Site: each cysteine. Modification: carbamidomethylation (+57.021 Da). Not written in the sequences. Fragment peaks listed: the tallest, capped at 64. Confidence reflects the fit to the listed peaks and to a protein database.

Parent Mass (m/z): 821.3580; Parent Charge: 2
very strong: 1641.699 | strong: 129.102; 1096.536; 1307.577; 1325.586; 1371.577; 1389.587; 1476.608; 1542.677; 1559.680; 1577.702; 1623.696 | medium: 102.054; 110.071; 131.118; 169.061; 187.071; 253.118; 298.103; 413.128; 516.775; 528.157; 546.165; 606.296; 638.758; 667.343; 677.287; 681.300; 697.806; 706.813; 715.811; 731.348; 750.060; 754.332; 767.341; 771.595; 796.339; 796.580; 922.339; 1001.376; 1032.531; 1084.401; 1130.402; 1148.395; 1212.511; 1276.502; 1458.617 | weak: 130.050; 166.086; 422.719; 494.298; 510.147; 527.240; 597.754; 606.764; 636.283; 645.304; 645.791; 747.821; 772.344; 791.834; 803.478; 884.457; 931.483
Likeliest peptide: EGEDDPDRSM(ox)KLSF
Match probability: 0.99
Alternative assignments: n/a
Mods: oxidation on M10 | Molecular formula: C67H104N18O28S | Calculated monoisotopic mass: 1640.6988 Da | Intensity explained: 55% | Backbone bonds with an ion: 9 of 13 | Species: Mus musculus | Order taken from the database: E1-G2, E3-D4, P6-D7, R8-S9
Assignments:
* 102.05 = a1
* 166.09 = y1
* 169.06 = b2-H2O
* 187.07 = b2
* 253.12 = y2
* 298.10 = b3-H2O
* 413.13 = b4-H2O
* 494.30 = y4
* 528.16 = b5-H2O
* 546.17 = b5
* 606.30 = y10(2+)
* 638.76 = b11(2+)
* 731.35 = internal PDRSM(ox)K
* 747.82 = y13-H2O(2+)
* 884.46 = y7
* 1001.38 = b9
* 1096.54 = y9
* 1130.40 = b10-H2O
* 1148.40 = b10
* 1212.51 = b11-CH4SO
* 1276.50 = b11
* 1325.59 = b12-CH4SO
* 1371.58 = b12-H2O
* 1389.59 = b12
* 1458.62 = b13-H2O
* 1476.61 = b13
* 1641.70 = p

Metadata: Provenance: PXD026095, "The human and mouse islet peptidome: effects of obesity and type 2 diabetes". Species in the dataset: Homo sapiens and Mus musculus. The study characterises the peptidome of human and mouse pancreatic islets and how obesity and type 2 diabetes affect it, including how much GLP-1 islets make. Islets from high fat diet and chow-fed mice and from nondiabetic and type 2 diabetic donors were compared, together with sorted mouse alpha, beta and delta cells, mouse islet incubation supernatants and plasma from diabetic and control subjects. Proteolytic digestion was not part of the sample preparation. Instrument for these spectra: Q Exactive.